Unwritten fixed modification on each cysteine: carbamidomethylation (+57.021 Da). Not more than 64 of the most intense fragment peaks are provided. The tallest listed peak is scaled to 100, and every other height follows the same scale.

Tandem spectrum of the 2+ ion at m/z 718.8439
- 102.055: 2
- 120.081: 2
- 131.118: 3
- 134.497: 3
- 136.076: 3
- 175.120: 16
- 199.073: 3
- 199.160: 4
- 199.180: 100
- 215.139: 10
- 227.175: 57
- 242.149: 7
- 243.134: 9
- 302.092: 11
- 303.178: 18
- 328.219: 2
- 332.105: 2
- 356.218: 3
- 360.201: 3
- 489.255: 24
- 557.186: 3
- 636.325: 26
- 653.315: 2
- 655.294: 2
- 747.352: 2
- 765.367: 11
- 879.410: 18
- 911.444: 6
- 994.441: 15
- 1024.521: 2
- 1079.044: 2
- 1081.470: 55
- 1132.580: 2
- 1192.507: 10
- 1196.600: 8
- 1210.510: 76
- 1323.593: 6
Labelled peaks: y1 +R at 175.120, y2 +Q at 303.178, y3 +W at 489.255, y4 +F at 636.325, y5 +E at 765.367, y6 +N at 879.410, y7 +D at 994.441, y8 +S at 1081.470, y9 +E at 1210.510, y10 +L at 1323.593, b2 +LL at 227.175, b3 +E at 356.218, y5-18 at 747.352, y9-18 at 1192.507, b6-17 at 655.294, a2 at 199.180, a3 at 328.219, int. LE-28 at 215.139, int. LE at 243.134, immonium E at 102.055, immonium F at 120.081
Proposed peptide: LLESDNEFWQR (99%)
Mods: none | Theoretical neutral mass: 1435.6732 Da | Explained intensity: 88% | Backbone bonds with an ion: 10 of 10 | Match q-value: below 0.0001 | Measured neutral mass: 1435.673 Da | Order taken from the database: none

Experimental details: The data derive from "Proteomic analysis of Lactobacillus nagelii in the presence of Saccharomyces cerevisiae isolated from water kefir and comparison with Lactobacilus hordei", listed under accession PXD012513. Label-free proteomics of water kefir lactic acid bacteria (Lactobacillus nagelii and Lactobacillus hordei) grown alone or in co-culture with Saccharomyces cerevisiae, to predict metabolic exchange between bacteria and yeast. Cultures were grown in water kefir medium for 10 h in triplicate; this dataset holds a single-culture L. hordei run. Recorded for this sample: organism: Liquorilactobacillus hordei; strain: TMW 1.1822; material: whole culture cells; treatment: none (single culture); time: 10 hour; medium: water kefir medium. Cleaved with trypsin. Instrument: Q Exactive HF (fragmentation by HCD).